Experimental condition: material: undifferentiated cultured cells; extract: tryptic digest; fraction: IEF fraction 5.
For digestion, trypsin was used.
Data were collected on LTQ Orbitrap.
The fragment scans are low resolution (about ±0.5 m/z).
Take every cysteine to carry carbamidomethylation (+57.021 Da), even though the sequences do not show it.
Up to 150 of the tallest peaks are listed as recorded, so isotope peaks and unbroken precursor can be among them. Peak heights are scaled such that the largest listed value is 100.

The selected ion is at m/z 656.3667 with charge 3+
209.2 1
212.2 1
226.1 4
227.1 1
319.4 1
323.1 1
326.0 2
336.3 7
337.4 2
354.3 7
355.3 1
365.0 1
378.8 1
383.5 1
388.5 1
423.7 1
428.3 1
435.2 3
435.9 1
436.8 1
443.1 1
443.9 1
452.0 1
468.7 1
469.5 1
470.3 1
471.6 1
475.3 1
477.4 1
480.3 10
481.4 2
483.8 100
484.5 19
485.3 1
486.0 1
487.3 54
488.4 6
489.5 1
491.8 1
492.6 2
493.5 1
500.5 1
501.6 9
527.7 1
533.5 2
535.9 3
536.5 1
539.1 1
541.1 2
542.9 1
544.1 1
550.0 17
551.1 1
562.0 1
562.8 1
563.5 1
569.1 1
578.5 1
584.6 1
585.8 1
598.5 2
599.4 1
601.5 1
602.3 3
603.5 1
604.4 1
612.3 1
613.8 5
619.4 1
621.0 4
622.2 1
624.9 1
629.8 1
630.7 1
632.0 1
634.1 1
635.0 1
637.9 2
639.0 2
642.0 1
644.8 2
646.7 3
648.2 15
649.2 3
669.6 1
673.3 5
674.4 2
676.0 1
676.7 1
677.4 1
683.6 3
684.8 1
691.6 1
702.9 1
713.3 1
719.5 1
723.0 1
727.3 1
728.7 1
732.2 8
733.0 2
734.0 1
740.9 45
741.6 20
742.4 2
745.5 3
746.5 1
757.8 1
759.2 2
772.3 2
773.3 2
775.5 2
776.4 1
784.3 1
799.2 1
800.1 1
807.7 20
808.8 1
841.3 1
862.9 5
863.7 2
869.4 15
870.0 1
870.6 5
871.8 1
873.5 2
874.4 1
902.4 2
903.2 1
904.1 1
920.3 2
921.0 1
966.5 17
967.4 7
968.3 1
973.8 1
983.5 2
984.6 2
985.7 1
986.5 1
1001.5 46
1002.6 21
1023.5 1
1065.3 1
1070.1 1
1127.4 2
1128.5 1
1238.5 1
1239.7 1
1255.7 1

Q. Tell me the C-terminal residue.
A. Arginine (R).

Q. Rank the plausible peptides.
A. KPQPPKPEVPPVADPTNR 99%

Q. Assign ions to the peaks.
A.
487.3,y4
602.3,y5
673.3,y6
869.4,y8
435.2,y8++
966.5,y9
483.8,y9++
807.7,y15++
613.8,y17+++
226.1,b2
354.3,b3
1001.5,b9
501.6,b9++
550.0,b10++
648.2,b12++
683.6,b13++
740.9,b14++
336.3,b3-H2O
732.2,b14-H2O++
745.5,a7
355.3,b3 M+1
488.4,y4 M+1
674.4,y6 M+1
967.4,y9 M+1
1002.6,b9 M+1

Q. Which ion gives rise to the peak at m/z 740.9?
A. Peak at m/z 740.9, assigned b14++: the first 14 residues (KPQPPKPEVPPVAD), charge 2+.

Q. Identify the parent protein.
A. Os01g0139200 protein (Os01g0139200, A0A9K3Y8D8), residues 374 to 391.

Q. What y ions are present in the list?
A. y4, y5, y6, y8, y9, y15 and y17.

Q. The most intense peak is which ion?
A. Ion: y9++. m/z: 483.8. Corresponds to the last 9 residues (PPVADPTNR), charge 2+.